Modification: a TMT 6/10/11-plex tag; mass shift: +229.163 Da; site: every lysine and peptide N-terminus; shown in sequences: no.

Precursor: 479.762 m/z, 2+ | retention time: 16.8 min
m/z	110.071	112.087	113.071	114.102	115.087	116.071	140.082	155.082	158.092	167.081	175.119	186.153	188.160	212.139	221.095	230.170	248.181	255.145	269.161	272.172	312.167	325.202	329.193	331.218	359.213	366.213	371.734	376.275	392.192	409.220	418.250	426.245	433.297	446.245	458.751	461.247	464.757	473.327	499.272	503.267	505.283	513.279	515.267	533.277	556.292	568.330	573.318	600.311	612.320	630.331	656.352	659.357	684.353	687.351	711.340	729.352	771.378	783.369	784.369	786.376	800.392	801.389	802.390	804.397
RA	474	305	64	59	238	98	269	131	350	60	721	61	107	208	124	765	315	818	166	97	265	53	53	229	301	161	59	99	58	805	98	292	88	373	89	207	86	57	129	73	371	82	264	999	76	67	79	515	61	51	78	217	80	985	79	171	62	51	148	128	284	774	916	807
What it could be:
- ESSPGPR: very high
Formula: C37[13C]4H68N11[15N]O14
Calculated mass: 957.5082 Da
Share of listed intensity explained: 56%
Species: Homo sapiens
Residues whose order the peaks leave open: none
Peak labels:
| m/z | ion |
|---|---|
| 112.087 | immonium R-NH3 |
| 155.082 | internal-PG |
| 158.092 | y1-NH3+ |
| 175.119 | y1+ |
| 230.170 | tag ion |
| 255.145 | y2-NH3+ |
| 272.172 | y2+ |
| 312.167 | y3-NH3+ |
| 329.193 | y3+ |
| 331.218 | a1+ |
| 359.213 | b1+ |
| 409.220 | y4-NH3+ |
| 418.250 | a2+ |
| 426.245 | y4+ |
| 446.245 | b2+ |
| 505.283 | a3+ |
| 513.279 | y5+ |
| 515.267 | b3-H2O+ |
| 533.277 | b3+ |
| 600.311 | y6+ |
| 612.320 | b4-H2O+ |
| 630.331 | b4+ |
| 659.357 | a5+ |
| 687.351 | b5+ |

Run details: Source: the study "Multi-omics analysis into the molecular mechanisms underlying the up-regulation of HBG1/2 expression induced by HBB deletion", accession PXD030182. The sample comes from Homo sapiens. Experimental condition: strain: HUDEP2; material: cells; mixed conditions: wild type and HBB knockout. Protease used: trypsin. Measured on LTQ Orbitrap (HCD).